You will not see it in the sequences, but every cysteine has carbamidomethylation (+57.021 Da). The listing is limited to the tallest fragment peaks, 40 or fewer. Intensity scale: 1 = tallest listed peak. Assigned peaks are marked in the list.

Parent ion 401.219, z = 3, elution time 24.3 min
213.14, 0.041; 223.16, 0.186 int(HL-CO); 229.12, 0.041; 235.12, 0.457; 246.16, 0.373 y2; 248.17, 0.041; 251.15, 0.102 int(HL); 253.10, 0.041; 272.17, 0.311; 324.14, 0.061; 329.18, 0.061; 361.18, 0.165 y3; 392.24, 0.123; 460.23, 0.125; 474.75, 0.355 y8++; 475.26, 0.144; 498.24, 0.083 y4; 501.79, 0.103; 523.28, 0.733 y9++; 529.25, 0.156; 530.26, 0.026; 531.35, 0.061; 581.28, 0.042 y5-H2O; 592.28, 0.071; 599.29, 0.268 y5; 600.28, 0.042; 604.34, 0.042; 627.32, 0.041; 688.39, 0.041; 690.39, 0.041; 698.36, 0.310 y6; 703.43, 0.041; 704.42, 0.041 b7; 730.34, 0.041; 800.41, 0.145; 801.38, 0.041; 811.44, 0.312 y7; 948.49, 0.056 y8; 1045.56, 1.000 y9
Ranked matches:
1) GVPHLVTHDAR | almost certain
Mods: none
Explained intensity: 63%
Residues whose order the peaks leave open: G1-V2, A10-R11

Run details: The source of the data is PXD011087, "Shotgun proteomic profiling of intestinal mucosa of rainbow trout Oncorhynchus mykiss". The biological material was derived from Oncorhynchus mykiss. Experimental condition: material: posterior intestinal mucosa; treatment: mock exposure (sterile tryptic soya broth); time: 3 days post exposure; extract: FASP tryptic digest. Digestion protease: trypsin. Analysis was carried out on TripleTOF 5600.